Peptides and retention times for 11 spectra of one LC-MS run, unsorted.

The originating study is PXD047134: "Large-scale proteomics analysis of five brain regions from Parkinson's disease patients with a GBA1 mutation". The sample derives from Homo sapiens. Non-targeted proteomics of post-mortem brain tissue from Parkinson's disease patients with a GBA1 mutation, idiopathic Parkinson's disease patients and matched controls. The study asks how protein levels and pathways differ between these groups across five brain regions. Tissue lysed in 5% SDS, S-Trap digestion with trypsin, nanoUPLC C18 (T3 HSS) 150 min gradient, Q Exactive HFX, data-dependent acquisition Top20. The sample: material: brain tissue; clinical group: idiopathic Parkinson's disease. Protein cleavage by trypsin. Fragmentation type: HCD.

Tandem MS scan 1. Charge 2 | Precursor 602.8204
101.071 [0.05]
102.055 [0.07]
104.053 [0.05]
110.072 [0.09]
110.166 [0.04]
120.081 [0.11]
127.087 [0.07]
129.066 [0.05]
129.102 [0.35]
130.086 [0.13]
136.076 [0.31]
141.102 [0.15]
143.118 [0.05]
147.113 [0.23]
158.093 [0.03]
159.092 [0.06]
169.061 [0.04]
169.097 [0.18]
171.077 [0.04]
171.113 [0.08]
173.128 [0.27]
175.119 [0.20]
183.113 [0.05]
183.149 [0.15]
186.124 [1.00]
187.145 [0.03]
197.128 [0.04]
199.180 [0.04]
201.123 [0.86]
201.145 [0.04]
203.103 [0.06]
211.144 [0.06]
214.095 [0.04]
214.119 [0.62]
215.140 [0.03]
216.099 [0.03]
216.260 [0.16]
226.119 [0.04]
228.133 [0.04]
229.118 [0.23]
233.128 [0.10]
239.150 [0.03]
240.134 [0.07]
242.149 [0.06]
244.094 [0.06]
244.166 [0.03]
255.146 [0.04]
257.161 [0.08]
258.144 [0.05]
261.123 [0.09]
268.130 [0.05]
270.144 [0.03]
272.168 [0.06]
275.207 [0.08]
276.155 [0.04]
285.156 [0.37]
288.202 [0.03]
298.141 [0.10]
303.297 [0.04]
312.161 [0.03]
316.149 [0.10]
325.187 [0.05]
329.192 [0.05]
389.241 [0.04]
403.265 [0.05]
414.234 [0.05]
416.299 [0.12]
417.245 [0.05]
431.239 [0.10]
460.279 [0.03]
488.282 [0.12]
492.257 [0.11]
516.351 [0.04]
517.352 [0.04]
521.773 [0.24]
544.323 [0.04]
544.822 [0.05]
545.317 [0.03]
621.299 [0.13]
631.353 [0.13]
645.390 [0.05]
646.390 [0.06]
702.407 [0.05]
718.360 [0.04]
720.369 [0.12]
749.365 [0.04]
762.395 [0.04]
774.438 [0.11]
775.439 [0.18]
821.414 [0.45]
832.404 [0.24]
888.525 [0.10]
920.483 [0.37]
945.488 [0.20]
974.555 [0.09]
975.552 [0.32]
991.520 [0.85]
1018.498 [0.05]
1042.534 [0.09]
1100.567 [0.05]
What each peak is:
- y1, 175.119
- y2, 272.168
- y3, 329.192
- y4, 492.257
- y5, 621.299
- y6, 720.369
- y7, 821.414
- y8, 920.483
- y9, 991.520
- b2, 214.119
- b3, 285.156
- y1-NH3, 158.093
- y2-NH3, 255.146
- b3-NH3, 268.130
- a2, 186.124
- a3, 257.161
- E immonium, 102.055
- Y immonium, 136.076
Sequence: NVAVTVEYGPR (confidence 99%)
Likely interfering peptide: DLSLEEIQKK (2+, m/z 601.84): y1 147.113, b2 229.118, y2 275.207, b3 316.149, y3 403.265, y4 516.351, y5 645.390, y6 774.438, y8 974.555
Retention time: 80.0 min

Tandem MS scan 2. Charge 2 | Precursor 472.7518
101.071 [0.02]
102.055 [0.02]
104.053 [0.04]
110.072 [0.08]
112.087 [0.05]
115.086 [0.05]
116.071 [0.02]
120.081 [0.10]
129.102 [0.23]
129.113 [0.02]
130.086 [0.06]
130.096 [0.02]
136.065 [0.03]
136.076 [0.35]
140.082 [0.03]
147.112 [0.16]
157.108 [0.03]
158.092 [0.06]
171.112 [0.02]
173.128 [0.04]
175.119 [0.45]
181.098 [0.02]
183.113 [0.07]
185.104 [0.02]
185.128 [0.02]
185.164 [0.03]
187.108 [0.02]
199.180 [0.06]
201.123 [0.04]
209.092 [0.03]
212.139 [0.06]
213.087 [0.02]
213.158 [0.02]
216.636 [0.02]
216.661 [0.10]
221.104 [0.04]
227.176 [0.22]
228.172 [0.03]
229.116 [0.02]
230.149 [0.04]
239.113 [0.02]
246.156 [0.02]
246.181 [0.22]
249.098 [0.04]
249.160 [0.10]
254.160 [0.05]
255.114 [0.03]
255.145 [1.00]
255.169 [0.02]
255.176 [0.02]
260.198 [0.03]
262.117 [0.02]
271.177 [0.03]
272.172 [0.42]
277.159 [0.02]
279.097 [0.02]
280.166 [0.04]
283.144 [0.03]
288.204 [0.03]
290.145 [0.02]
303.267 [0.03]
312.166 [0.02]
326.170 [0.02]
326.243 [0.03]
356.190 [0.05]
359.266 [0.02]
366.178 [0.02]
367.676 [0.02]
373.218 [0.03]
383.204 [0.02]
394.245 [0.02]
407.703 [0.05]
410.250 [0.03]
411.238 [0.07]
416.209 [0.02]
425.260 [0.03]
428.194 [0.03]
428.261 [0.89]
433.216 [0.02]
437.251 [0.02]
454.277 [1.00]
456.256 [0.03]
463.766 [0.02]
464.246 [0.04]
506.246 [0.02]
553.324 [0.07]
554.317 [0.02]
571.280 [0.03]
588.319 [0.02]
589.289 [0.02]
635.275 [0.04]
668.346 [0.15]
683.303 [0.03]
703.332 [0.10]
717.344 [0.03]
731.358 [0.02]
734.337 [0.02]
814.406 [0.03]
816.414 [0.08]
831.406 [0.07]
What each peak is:
- y1, 175.119
- y2, 288.204
- y3, 425.260
- y4, 553.324
- y5, 668.346
- y6, 831.406
- y6++, 416.209
- b2, 277.159
- y1-H2O, 157.108
- y1-NH3, 158.092
- y2-NH3, 271.177
- y5-NH3++, 326.170
- y6-NH3++, 407.703
- a2, 249.160
- prec-NH3++, 464.246
- Q immonium, 101.071
- H immonium, 110.072
- R-NH3 immonium, 112.087
- R immonium, 129.113
- Y immonium, 136.076
Sequence: LYDQHIR (confidence 99%)
Retention time: 33.2 min

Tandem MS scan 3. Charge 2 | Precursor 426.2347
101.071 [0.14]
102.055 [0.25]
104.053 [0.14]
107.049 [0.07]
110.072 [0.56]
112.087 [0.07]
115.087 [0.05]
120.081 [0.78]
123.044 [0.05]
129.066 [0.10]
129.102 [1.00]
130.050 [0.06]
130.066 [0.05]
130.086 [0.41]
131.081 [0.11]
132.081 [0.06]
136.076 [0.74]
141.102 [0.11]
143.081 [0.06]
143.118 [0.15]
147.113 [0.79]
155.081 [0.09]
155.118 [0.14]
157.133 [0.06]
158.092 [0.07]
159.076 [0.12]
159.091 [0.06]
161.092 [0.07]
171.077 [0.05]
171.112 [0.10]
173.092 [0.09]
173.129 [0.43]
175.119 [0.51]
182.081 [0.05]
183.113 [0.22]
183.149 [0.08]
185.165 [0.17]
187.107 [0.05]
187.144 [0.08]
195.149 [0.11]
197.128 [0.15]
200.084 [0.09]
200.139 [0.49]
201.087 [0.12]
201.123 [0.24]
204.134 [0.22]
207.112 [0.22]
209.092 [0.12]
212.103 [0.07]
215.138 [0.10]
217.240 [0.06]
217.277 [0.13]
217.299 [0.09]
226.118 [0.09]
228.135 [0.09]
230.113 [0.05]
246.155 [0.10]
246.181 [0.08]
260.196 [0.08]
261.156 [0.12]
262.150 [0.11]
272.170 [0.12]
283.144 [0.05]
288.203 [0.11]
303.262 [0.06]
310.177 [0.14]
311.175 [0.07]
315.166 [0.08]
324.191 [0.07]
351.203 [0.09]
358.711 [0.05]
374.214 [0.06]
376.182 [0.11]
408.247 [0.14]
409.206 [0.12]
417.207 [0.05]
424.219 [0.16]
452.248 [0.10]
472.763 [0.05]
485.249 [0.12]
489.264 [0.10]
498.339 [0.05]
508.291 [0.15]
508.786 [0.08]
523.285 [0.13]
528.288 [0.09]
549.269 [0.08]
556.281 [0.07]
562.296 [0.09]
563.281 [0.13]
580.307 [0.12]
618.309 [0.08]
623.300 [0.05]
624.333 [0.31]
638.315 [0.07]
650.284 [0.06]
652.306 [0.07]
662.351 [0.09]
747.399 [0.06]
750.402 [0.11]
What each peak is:
- y1, 147.113
- y2, 204.134
- y3, 351.203
- y4, 452.248
- y5, 580.307
- y7, 750.402
- b2, 159.076
- y1-H2O, 129.102
- y1-NH3, 130.086
- y2-NH3, 187.107
- y5-H2O, 562.296
- y5-NH3, 563.281
- a2, 131.081
- Q immonium, 101.071
- F immonium, 120.081
Sequence: TGIQTFGK (confidence 99%)
Retention time: 52.4 min

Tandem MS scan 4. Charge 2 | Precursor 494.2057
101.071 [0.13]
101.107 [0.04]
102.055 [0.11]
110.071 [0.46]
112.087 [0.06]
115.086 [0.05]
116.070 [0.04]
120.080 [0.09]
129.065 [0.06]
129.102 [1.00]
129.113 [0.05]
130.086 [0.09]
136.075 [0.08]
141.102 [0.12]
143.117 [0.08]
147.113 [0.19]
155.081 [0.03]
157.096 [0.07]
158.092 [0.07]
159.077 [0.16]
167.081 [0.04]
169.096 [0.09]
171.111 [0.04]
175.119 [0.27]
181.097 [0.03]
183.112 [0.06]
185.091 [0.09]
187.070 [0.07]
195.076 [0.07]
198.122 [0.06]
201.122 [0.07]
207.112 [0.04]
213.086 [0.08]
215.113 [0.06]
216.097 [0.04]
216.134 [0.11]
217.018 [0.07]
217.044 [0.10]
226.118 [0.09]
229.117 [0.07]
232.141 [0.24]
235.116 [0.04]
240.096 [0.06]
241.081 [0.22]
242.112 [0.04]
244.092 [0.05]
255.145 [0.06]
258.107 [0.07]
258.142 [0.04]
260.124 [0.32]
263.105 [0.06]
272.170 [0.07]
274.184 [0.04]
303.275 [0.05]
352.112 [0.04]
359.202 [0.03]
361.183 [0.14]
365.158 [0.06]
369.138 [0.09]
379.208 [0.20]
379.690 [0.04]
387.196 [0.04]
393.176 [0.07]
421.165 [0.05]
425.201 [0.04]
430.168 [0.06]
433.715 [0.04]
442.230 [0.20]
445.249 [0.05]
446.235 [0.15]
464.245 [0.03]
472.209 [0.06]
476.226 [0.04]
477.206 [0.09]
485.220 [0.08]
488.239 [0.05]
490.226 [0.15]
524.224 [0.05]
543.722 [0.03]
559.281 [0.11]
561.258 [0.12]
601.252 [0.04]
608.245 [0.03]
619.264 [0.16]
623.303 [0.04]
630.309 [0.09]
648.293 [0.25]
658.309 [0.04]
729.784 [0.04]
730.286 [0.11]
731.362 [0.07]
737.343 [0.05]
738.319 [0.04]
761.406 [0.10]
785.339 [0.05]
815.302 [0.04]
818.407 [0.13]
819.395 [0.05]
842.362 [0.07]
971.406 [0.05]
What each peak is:
- y1, 175.119
- y2, 232.141
- y3, 361.183
- y4, 490.226
- y5, 619.264
- b2, 241.081
- b3, 369.138
- y1-NH3, 158.092
- y2-NH3, 215.113
- y6-H2O++, 365.158
- b3-NH3, 352.112
- a2, 213.086
- Q immonium, 101.071
- E immonium, 102.055
- R-NH3 immonium, 112.087
- R immonium, 129.113
Sequence: [-17.0265]-QEQEEEGR (confidence 99%)
Retention time: 20.3 min

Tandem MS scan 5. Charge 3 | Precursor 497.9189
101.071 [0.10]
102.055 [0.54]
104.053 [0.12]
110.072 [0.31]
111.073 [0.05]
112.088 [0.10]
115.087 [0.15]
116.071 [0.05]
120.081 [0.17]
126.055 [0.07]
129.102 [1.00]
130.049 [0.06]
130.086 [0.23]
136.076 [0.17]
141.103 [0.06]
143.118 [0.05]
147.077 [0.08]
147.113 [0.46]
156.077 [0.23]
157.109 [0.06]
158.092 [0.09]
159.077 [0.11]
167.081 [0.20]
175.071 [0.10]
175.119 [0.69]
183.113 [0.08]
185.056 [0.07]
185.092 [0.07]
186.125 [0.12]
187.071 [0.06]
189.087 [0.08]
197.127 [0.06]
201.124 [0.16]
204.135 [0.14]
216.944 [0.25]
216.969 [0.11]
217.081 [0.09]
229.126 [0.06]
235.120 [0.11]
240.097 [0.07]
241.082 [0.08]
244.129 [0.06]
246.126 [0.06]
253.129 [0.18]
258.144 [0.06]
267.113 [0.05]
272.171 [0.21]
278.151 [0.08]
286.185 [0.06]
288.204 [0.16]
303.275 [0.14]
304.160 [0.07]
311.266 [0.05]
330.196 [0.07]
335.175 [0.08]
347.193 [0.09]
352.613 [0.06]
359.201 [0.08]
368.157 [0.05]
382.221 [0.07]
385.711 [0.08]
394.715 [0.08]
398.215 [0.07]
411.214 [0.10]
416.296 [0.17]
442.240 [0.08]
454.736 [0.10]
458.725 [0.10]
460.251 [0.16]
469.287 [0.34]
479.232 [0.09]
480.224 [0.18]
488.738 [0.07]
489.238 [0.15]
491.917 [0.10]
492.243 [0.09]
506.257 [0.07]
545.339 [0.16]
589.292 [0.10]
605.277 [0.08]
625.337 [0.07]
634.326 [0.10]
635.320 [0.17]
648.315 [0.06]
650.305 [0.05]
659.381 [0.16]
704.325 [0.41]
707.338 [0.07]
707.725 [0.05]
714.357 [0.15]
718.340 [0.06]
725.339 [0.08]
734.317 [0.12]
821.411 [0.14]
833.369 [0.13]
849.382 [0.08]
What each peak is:
- y1, 175.119
- y2, 288.204
- y3, 416.296
- y4, 545.339
- y5, 659.381
- y5++, 330.196
- y6++, 394.715
- b3, 359.201
- b4, 460.251
- b5, 589.292
- b6, 704.325
- b7, 833.369
- y1-H2O, 157.109
- y1-NH3, 158.092
- y6-H2O++, 385.711
- b4-H2O, 442.240
- b11-H2O++, 650.305
- prec-H2O+++, 491.917
- prec-NH3+++, 492.243
- E immonium, 102.055
- R-NH3 immonium, 112.088
Sequence: RTTTEDENEKLR (confidence 99%)
Retention time: 18.8 min

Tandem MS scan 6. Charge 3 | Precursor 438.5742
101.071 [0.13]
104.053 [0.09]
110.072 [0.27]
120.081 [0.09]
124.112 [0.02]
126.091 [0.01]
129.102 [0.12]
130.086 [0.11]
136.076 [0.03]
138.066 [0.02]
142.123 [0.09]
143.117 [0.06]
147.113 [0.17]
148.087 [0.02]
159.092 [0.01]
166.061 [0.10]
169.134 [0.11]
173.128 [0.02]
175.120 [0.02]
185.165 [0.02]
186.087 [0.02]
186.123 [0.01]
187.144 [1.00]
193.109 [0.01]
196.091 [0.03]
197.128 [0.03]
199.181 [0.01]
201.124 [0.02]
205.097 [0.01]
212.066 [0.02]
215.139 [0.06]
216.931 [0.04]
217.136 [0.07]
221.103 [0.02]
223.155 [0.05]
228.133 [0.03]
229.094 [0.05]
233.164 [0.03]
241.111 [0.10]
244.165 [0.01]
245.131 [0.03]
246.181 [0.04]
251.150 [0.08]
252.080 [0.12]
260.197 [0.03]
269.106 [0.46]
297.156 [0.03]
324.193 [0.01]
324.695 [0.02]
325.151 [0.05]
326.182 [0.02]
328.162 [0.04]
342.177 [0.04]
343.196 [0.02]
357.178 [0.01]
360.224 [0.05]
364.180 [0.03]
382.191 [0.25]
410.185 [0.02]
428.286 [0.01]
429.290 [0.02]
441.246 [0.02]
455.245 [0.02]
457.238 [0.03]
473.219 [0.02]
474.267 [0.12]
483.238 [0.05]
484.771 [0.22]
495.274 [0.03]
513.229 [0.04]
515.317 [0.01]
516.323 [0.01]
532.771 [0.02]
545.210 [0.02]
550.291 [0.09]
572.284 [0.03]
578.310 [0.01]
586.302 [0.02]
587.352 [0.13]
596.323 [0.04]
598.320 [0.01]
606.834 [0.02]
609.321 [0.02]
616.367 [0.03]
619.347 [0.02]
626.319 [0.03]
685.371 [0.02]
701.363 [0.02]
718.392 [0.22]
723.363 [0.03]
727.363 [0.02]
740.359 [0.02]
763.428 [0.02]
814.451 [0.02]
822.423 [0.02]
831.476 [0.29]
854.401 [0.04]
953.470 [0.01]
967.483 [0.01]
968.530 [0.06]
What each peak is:
- y1, 147.113
- y2, 246.181
- y3, 360.224
- y4, 474.267
- y5, 587.352
- y6, 718.392
- y7, 831.476
- y8, 968.530
- y8++, 484.771
- y9++, 550.291
- y10++, 606.834
- b2, 215.139
- b4, 483.238
- b5, 596.323
- b6, 727.363
- y1-H2O, 129.102
- y1-NH3, 130.086
- y3-NH3, 343.196
- y4-NH3, 457.238
- y6-NH3, 701.363
- y7-NH3, 814.451
- y10-NH3++, 598.320
- b2-H2O, 197.128
- b5-H2O, 578.310
- a2, 187.144
- a4, 455.245
- int. IM-CO, 217.136
- int. HL-CO, 223.155
- int. IN, 228.133
- int. NN, 229.094
- int. MH-CO, 241.111
- int. IM, 245.131
- int. HL, 251.150
- int. MH, 269.106
- int. NNV, 328.162
- int. INN, 342.177
- int. IMH, 382.191
- int. INNV, 441.246
- int. MINN, 473.219
- int. IMHL, 495.274
- int. MHLM, 513.229
- M immonium, 104.053
- H immonium, 110.072
Sequence: TIMHLMINNVK (confidence 99%)
Retention time: 105.5 min

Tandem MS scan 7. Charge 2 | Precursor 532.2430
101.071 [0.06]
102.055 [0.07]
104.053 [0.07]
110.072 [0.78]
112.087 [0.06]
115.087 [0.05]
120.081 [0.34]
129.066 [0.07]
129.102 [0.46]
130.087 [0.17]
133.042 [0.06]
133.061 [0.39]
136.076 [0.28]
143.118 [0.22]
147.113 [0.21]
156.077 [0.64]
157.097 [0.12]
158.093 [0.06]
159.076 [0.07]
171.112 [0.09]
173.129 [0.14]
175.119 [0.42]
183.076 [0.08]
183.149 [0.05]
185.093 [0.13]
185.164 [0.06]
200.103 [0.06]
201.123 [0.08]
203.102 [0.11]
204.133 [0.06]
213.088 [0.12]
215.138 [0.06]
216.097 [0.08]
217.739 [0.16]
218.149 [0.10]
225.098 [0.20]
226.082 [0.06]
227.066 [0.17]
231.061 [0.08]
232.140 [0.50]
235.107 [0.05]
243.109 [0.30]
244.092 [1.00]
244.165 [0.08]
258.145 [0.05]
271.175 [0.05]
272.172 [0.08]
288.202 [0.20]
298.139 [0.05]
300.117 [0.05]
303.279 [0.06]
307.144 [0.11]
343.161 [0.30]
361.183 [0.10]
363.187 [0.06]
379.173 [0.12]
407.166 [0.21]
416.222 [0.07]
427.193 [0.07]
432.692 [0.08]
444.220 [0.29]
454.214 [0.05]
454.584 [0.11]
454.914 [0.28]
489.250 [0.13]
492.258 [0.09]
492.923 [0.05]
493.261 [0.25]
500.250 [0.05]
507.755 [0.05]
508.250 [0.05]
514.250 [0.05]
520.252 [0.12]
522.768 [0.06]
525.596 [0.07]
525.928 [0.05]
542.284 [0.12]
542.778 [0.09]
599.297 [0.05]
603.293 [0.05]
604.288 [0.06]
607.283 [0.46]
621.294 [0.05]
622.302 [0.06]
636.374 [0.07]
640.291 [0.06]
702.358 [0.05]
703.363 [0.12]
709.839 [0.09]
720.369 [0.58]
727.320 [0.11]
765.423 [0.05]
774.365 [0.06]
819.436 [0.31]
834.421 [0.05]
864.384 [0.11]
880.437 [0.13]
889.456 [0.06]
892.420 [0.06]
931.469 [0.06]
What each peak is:
- y1, 147.113
- y2, 307.144
- y3, 454.214
- y4, 640.291
- y5, 727.320
- y6, 864.384
- y6++, 432.692
- b2, 200.103
- b6++, 379.173
- y1-H2O, 129.102
- y1-NH3, 130.087
- b2-NH3, 183.076
- b4-NH3, 407.166
- Q immonium, 101.071
- H immonium, 110.072
- F immonium, 120.081
- C(cam) immonium, 133.042
Sequence: AQHSWFC[+57.0215]K (confidence 99%)
Retention time: 55.3 min

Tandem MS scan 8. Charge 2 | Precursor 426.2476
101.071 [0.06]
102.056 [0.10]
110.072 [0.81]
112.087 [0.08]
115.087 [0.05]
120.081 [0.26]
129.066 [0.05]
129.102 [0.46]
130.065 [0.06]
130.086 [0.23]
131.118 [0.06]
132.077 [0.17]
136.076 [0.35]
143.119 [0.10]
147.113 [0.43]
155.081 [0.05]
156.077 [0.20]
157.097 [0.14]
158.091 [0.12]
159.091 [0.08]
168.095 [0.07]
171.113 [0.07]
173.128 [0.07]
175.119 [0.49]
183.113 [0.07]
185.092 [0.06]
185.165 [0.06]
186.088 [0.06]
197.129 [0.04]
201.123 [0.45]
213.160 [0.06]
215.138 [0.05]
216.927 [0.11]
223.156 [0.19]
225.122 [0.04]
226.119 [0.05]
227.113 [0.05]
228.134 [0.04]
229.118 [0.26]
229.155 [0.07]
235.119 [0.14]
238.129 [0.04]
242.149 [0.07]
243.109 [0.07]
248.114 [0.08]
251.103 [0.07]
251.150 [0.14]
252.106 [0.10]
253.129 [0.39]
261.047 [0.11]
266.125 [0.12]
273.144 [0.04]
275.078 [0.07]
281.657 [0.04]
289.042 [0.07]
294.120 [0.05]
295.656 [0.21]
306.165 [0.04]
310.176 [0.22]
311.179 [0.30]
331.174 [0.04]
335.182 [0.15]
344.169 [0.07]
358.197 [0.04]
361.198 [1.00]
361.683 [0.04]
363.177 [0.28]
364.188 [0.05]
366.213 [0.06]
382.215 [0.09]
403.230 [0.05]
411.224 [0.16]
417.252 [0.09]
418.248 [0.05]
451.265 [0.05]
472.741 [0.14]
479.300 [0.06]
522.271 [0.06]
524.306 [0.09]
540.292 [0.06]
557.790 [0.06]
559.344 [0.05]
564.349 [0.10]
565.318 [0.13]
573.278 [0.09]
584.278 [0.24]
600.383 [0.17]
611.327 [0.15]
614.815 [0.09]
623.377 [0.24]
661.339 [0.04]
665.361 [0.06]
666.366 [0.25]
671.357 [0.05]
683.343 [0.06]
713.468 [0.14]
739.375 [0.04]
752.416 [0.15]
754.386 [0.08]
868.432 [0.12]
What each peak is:
- y1, 147.113
- y2, 310.176
- y3, 411.224
- y4, 524.306
- y5, 623.377
- y6, 752.416
- b2, 229.118
- y1-H2O, 129.102
- y1-NH3, 130.086
- a2, 201.123
- E immonium, 102.056
- Y immonium, 136.076
Sequence: VEVLTYK (confidence 99%)
Retention time: 67.9 min

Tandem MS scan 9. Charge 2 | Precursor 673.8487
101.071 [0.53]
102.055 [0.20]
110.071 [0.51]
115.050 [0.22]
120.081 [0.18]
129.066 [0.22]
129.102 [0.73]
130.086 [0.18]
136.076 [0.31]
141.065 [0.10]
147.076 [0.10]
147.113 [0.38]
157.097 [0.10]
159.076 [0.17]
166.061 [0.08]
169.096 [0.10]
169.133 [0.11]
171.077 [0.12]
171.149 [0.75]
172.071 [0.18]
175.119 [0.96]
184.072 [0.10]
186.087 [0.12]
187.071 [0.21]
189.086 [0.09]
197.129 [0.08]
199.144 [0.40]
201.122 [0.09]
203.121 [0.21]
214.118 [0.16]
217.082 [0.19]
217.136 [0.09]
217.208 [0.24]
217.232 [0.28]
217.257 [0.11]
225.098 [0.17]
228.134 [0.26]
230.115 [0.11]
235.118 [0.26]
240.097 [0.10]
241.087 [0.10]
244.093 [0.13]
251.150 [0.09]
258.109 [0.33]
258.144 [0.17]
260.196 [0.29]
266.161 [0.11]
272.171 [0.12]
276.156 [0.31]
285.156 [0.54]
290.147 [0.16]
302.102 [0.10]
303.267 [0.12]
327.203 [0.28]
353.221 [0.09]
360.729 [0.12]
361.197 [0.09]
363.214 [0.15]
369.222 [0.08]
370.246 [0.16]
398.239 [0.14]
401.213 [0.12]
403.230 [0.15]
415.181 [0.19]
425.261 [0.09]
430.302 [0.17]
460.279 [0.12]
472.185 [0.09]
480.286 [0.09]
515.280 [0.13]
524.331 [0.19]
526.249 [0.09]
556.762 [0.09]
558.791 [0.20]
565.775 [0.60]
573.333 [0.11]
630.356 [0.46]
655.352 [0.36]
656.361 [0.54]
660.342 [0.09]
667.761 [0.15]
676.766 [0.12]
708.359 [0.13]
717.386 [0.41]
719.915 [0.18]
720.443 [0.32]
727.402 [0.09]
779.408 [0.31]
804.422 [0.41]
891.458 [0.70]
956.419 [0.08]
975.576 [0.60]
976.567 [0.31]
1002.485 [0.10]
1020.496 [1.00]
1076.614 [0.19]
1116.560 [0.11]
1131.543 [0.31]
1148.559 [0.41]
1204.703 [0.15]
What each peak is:
- y1, 175.119
- y2, 290.147
- y3, 403.230
- y5, 573.333
- y6, 630.356
- y7, 717.386
- y8, 804.422
- y9, 891.458
- y10, 1020.496
- y11, 1148.559
- b2, 199.144
- b3, 327.203
- y10-H2O, 1002.485
- y11-H2O++, 565.775
- b5-NH3, 526.249
- a2, 171.149
- int. GGL, 228.134
- Q immonium, 101.071
- E immonium, 102.055
Sequence: VVQESSSGGLLDR (confidence 99%)
Retention time: 64.6 min

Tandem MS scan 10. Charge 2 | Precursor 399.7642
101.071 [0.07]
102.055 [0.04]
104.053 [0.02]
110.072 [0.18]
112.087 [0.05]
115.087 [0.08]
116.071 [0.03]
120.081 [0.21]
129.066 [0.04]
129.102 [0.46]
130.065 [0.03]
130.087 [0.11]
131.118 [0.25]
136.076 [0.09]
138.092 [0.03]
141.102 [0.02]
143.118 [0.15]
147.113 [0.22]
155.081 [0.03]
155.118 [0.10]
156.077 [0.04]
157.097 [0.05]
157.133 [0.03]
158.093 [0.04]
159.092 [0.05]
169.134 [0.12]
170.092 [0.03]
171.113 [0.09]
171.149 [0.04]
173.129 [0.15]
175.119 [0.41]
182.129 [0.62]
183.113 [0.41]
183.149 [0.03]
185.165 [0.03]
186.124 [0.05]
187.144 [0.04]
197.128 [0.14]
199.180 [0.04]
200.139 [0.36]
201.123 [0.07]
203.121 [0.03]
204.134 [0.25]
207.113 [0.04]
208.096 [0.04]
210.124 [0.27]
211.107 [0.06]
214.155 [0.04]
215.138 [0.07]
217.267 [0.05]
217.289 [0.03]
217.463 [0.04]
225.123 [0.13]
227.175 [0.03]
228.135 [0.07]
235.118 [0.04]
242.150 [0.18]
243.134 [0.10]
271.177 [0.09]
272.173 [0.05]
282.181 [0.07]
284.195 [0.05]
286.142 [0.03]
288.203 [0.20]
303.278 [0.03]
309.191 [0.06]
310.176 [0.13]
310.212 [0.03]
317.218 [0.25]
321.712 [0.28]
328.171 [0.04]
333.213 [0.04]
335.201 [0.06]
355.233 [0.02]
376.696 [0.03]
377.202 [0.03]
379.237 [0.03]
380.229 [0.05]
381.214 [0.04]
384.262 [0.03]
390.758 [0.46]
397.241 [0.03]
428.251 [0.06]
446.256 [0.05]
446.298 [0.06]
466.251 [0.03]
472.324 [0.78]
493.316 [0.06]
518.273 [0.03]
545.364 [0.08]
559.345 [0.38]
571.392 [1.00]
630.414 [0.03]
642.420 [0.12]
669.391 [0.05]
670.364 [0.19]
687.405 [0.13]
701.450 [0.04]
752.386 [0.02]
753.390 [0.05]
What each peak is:
- y1, 175.119
- y2, 288.203
- y4, 472.324
- y5, 571.392
- b2, 228.135
- y1-NH3, 158.093
- y2-NH3, 271.177
- y3-NH3, 384.262
- b2-H2O, 210.124
- b2-NH3, 211.107
- b3-H2O, 309.191
- b3-NH3, 310.176
- b4-H2O, 380.229
- b4-NH3, 381.214
- b5-H2O, 493.316
- a1, 101.071
- a2, 200.139
- prec-H2O++, 390.758
- int. VAL, 284.195
- R-NH3 immonium, 112.087
Sequence: QVVALIR (confidence 85%)
Retention time: 80.7 min

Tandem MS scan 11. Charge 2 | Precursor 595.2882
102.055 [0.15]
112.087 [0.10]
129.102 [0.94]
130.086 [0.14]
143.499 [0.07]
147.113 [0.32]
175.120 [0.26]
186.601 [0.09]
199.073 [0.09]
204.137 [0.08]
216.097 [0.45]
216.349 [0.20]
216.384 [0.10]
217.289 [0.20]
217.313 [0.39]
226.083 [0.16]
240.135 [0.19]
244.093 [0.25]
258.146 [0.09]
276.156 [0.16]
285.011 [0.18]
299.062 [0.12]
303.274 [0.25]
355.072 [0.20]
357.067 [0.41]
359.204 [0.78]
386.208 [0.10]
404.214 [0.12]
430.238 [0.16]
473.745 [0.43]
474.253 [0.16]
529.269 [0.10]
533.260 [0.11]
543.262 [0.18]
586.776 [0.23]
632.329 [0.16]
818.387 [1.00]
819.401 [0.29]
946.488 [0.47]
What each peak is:
- y1, 147.113
- y2, 276.156
- y3, 404.214
- y4, 533.260
- y5, 632.329
- y7, 818.387
- y8, 946.488
- y8++, 473.745
- b2, 244.093
- y1-H2O, 129.102
- y1-NH3, 130.086
- y2-H2O, 258.146
- y3-H2O, 386.208
- y9-H2O++, 529.269
- b2-H2O, 226.083
- a2, 216.097
- prec-NH3++, 586.776
- E immonium, 102.055
Sequence: NEKGEVEQEK (confidence 99%)
Retention time: 14.7 min